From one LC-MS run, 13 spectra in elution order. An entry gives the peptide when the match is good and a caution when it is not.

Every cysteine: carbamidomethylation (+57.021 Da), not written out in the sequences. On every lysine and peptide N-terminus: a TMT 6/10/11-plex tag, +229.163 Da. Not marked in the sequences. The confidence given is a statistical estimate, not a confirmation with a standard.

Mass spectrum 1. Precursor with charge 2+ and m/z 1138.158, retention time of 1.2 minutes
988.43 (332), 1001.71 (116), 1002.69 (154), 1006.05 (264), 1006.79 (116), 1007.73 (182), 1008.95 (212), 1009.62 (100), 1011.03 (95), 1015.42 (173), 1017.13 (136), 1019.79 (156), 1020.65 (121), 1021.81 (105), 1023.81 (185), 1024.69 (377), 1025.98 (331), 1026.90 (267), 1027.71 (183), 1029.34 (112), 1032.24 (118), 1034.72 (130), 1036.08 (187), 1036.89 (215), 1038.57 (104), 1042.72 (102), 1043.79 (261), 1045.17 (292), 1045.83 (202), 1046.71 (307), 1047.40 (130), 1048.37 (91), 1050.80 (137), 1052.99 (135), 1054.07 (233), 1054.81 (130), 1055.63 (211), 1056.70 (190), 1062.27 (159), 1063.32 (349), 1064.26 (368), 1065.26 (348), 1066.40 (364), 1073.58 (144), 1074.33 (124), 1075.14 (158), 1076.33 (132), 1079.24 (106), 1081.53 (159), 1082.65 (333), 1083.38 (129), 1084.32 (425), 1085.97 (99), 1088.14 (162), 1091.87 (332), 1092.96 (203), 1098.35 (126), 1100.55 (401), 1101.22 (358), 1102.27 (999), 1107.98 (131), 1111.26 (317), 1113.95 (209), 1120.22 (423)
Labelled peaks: none made
Top hit: unknown

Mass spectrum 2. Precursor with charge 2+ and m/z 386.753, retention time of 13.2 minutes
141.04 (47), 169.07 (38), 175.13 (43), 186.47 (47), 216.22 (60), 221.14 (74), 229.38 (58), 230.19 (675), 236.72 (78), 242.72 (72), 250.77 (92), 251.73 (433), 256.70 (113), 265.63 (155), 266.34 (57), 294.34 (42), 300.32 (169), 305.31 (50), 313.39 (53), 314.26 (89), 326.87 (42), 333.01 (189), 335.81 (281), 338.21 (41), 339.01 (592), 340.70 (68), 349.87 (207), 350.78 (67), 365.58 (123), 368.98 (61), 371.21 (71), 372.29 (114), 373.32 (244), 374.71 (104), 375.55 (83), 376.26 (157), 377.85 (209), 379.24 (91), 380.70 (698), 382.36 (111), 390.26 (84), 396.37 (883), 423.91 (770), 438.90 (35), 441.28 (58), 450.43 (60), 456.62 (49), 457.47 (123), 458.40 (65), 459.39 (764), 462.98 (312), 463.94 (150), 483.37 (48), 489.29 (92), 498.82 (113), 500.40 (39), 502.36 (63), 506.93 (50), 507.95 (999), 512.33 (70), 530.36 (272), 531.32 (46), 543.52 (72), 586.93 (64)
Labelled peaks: none made
Top hit: none found

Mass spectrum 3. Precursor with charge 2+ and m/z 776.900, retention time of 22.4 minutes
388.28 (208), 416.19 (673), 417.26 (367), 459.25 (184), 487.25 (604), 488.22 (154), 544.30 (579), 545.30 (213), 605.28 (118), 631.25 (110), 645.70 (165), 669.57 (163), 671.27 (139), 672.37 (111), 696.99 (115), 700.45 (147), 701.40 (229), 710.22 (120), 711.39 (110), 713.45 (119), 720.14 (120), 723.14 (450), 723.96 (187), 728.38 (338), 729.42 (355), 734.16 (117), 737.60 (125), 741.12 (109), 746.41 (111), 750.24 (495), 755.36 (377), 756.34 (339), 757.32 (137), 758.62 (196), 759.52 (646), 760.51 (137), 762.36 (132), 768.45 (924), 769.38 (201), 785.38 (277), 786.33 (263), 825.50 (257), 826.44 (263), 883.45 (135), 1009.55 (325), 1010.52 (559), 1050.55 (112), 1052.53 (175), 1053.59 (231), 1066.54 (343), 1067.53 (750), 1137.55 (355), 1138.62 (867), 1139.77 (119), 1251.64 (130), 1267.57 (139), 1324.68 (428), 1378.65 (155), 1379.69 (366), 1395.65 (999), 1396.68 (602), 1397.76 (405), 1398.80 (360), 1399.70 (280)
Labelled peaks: none made
Top hit: not identified

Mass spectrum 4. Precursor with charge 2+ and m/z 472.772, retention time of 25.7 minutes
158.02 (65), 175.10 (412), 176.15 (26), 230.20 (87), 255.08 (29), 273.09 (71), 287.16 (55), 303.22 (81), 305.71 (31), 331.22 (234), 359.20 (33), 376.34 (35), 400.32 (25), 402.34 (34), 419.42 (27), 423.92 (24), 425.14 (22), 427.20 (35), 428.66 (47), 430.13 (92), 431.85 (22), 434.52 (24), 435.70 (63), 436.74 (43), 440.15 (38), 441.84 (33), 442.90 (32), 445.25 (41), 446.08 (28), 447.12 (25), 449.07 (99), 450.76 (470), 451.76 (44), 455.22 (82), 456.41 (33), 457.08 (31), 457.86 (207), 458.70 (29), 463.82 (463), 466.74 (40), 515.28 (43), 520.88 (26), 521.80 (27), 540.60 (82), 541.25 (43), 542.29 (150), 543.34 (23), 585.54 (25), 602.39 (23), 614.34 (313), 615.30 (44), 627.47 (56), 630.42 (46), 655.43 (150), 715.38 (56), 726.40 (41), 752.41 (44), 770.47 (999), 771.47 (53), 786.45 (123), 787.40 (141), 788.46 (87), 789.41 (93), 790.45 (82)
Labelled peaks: none made
Top hit: unassigned

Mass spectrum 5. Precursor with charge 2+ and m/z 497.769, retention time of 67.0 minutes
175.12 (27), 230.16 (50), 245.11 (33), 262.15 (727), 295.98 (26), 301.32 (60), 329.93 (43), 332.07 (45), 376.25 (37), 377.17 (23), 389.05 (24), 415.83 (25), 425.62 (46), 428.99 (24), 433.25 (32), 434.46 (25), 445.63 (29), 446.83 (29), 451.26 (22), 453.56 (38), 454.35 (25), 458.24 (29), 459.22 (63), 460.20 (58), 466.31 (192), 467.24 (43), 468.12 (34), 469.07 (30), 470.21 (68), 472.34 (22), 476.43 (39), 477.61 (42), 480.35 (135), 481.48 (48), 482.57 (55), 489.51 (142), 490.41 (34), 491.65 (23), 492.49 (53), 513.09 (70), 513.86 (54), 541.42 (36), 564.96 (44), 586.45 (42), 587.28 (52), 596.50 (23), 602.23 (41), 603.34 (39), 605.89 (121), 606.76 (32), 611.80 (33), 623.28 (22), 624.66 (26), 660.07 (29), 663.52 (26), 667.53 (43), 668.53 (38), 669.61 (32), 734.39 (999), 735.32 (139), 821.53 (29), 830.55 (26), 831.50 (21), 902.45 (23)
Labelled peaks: none made
Top hit: unknown

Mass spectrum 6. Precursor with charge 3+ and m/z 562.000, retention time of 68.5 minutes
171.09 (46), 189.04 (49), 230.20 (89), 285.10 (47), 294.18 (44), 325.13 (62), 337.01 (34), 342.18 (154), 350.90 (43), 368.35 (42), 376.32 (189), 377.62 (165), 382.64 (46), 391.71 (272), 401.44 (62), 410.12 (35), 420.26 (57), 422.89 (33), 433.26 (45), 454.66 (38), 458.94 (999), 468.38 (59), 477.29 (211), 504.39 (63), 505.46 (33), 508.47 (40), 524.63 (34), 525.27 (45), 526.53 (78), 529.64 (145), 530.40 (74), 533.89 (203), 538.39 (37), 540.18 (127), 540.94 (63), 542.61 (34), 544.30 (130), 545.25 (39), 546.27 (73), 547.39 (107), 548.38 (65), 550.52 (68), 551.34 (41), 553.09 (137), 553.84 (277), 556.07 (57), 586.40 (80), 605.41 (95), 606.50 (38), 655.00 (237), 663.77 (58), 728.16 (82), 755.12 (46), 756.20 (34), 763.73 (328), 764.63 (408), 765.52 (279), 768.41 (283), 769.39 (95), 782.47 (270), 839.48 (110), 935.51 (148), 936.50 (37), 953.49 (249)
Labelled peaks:
376.32 → y1 +K
605.41 → y4 +GGD
768.41 → y5 +Y
458.94 → b4^2
655.00 → b8^2
540.18 → b5^2 or y8-H2O^2
606.50 → y4 13C
769.39 → y5 13C
Top hit: KITDYGGDK (probable, 90%)
Calculated mass: 1682.9812 Da; Cleavages seen: 3 of 8

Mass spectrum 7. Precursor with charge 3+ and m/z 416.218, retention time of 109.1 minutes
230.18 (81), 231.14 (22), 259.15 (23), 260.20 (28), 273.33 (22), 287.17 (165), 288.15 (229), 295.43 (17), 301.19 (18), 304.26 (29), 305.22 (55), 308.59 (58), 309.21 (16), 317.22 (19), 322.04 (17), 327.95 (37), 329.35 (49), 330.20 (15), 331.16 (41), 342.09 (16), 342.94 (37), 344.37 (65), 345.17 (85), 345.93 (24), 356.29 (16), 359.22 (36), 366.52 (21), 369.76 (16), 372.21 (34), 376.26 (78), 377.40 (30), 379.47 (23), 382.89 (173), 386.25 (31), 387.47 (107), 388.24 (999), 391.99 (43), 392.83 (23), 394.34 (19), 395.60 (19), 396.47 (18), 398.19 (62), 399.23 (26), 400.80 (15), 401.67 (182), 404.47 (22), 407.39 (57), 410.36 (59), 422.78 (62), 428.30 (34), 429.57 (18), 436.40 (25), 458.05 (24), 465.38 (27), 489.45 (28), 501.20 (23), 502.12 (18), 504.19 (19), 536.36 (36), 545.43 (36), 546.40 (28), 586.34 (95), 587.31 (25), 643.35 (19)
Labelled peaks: none made
Top hit: unidentified

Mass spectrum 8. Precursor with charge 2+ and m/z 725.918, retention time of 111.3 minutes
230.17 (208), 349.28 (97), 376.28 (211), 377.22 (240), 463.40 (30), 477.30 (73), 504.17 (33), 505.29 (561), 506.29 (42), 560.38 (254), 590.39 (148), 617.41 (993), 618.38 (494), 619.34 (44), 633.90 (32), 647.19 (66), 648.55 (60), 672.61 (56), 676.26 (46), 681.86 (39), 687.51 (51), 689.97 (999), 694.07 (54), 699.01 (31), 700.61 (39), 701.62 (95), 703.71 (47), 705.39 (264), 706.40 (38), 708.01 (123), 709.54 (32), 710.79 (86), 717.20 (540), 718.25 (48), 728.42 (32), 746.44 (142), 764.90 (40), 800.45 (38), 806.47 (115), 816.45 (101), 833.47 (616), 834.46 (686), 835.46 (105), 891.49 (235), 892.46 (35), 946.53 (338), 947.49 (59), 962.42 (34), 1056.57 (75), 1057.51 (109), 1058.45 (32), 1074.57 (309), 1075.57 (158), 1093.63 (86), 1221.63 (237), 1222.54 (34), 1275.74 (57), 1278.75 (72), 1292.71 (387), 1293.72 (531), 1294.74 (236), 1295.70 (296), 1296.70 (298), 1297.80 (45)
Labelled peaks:
376.28 → y1 +K
463.40 → y2 +S
560.38 → y3 +P
617.41 → y4 +G
746.44 → y5 +E
833.47 → y6 +S
946.53 → y7 +L
1074.57 → y8 +Q
377.22 → b1 +F
505.29 → b2 +Q
705.39 → b4 +LS
834.46 → b5 +E
891.49 → b6 +G
1075.57 → b8 +PS
728.42 → y5-H2O
1056.57 → y8-H2O
687.51 → b4-H2O
1057.51 → b8-H2O
349.28 → a1
477.30 → a2
590.39 → a3
806.47 → a5
816.45 → b5-H2O or y6-NH3
717.20 → p-H2O^2
506.29 → b2 13C
706.40 → b4 13C
835.46 → b5 13C
892.46 → b6 13C
947.49 → y7 13C
Top hit: FQLSEGPSK (probable, 90%)
Calculated mass: 1449.8233 Da; Cleavages seen: 8 of 8

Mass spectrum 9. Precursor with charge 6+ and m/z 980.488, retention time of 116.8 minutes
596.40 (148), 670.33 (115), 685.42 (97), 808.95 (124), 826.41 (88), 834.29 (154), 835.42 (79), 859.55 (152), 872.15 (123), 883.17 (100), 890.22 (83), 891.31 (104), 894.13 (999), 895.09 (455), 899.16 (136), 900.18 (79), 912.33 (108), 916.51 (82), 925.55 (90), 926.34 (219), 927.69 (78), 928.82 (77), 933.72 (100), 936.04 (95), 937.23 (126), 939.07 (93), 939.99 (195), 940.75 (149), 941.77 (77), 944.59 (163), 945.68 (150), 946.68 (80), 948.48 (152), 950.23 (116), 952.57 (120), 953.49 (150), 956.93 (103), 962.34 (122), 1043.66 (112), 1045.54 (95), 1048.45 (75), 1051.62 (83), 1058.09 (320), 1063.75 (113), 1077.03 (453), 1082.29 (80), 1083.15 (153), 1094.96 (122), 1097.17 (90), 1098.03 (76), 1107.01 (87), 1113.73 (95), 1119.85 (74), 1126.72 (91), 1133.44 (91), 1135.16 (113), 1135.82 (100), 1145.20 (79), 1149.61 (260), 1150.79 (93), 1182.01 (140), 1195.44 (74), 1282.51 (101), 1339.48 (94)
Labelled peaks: none made
Top hit: none found

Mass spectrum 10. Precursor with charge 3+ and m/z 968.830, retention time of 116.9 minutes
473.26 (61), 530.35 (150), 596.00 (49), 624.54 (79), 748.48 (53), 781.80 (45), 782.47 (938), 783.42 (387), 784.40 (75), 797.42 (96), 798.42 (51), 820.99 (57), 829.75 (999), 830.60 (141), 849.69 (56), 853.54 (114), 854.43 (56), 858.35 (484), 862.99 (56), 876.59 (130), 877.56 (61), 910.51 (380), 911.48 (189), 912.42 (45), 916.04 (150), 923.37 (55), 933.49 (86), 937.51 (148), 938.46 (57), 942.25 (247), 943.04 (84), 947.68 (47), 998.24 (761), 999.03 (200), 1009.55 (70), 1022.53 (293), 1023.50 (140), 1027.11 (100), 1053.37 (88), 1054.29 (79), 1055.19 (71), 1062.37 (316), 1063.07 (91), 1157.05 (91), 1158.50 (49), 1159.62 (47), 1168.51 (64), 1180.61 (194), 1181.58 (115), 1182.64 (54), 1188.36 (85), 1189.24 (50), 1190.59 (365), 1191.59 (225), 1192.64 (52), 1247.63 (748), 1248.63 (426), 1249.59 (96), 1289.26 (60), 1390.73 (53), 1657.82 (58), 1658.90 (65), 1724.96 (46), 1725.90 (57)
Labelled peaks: none made
Top hit: no reliable match

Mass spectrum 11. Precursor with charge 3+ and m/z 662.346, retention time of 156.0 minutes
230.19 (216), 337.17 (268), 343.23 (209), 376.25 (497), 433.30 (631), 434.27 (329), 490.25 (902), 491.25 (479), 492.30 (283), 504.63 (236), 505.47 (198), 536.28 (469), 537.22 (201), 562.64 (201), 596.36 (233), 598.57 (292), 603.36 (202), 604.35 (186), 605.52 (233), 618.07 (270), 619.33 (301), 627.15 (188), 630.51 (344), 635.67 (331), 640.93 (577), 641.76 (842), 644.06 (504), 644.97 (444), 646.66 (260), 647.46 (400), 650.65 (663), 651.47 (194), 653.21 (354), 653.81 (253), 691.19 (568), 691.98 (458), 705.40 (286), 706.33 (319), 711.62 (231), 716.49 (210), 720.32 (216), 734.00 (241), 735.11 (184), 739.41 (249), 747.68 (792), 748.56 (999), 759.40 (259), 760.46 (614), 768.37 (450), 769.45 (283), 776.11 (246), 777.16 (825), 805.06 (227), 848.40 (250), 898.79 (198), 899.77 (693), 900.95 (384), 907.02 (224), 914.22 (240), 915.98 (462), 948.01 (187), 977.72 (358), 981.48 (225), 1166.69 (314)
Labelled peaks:
376.25 → y1 +K
536.28 → y2 +C
760.46 → y4 +SH
504.63 → y6^2 +TF
748.56 → y11^2
343.23 → b1 +L
490.25 → b2 +F
848.40 → b6
739.41 → y11-H2O^2
716.49 → b11-H2O^2
337.17 → y3^2 or y6^3
537.22 → y2 13C
Top hit: LFASAEETFSHCK (probable, 85%); something else (unlikely, 15%)
Calculated mass: 1984.0130 Da; Cleavages seen: 7 of 12

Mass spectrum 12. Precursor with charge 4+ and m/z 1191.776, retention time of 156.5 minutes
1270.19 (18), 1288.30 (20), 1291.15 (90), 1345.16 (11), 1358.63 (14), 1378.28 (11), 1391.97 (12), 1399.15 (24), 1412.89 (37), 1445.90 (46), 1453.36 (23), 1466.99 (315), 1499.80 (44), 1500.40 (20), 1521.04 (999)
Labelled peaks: none made
Top hit: unidentified

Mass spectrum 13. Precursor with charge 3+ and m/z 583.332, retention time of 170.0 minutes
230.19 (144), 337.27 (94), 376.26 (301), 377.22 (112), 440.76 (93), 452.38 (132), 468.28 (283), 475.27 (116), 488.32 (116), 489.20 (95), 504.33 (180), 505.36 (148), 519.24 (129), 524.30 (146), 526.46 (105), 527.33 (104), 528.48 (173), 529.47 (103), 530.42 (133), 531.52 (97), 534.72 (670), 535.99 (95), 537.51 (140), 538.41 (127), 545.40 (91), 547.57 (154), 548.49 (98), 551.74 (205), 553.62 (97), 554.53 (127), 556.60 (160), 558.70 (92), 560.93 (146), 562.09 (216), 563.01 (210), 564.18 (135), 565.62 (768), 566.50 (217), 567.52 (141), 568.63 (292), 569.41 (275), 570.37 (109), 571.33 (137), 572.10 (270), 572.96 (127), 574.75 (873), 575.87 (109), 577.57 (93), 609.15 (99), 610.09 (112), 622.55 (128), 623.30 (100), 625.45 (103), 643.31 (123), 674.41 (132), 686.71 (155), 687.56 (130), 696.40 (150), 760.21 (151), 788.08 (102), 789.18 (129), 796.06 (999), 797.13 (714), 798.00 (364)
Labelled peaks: none made
Top hit: not identified

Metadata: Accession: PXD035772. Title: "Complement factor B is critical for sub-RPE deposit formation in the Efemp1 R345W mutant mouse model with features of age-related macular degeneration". The sample comes from Mus musculus. Enzyme used for proteolysis: trypsin. Peptides were fragmented with CID and the spectra were recorded on Orbitrap Fusion Lumos. Fragment tolerance: 0.5 m/z.